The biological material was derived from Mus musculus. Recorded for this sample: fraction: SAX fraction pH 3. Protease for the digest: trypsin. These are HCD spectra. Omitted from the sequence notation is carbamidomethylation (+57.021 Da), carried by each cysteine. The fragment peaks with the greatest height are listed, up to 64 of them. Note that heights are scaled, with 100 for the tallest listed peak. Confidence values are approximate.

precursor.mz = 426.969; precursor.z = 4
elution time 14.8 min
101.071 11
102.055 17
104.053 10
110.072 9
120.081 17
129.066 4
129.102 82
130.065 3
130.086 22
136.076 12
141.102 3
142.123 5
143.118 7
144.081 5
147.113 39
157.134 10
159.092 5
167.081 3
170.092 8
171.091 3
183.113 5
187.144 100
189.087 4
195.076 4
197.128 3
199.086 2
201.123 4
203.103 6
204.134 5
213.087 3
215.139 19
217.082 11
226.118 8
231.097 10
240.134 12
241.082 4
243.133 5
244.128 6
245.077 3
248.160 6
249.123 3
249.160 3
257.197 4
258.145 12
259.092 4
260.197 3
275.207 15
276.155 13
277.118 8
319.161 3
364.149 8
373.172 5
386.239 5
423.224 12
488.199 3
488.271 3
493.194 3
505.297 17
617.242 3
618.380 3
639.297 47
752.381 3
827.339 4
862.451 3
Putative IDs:
#1 IEEVDKEDEITEKK, 90%
Molecular formula: C72H121N17O30; Calculated monoisotopic mass: 1703.8465 Da; Intensity explained: 35%; Cleavages seen: 6 of 13; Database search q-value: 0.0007; Protein match: Nucleolar protein 58 (Nop58, Q6DFW4); Protein's organism: Mus musculus; Observed mass: 1703.847 Da
Fragment matches:
101.071 11 (unknown)
102.055 17 (E immonium)
104.053 10 (unknown)
110.072 9 (unknown)
120.081 17 (unknown)
129.066 4 (unknown)
129.102 82 (y1-H2O)
130.065 3 (unknown)
130.086 22 (y1-NH3)
136.076 12 (unknown)
141.102 3 (unknown)
142.123 5 (unknown)
143.118 7 (unknown)
144.081 5 (unknown)
147.113 39 (y1)
157.134 10 (unknown)
159.092 5 (unknown)
167.081 3 (unknown)
170.092 8 (unknown)
171.091 3 (unknown)
183.113 5 (unknown)
187.144 100 (unknown)
189.087 4 (unknown)
195.076 4 (unknown)
197.128 3 (unknown)
199.086 2 (unknown)
201.123 4 (unknown)
203.103 6 (unknown)
204.134 5 (unknown)
213.087 3 (unknown)
215.139 19 (a2)
217.082 11 (unknown)
226.118 8 (unknown)
231.097 10 (unknown)
240.134 12 (unknown)
241.082 4 (unknown)
243.133 5 (b2)
244.128 6 (unknown)
245.077 3 (unknown)
248.160 6 (unknown)
249.123 3 (unknown)
249.160 3 (unknown)
257.197 4 (y2-H2O)
258.145 12 (unknown)
259.092 4 (unknown)
260.197 3 (unknown)
275.207 15 (y2)
276.155 13 (unknown)
277.118 8 (unknown)
319.161 3 (unknown)
364.149 8 (unknown)
373.172 5 (internal DKE)
386.239 5 (y3-H2O)
423.224 12 (unknown)
488.199 3 (internal DKED)
488.271 3 (y4-NH3)
493.194 3 (unknown)
505.297 17 (y4)
617.242 3 (unknown)
618.380 3 (y5)
639.297 47 (unknown)
752.381 3 (unknown)
827.339 4 (unknown)
862.451 3 (y7)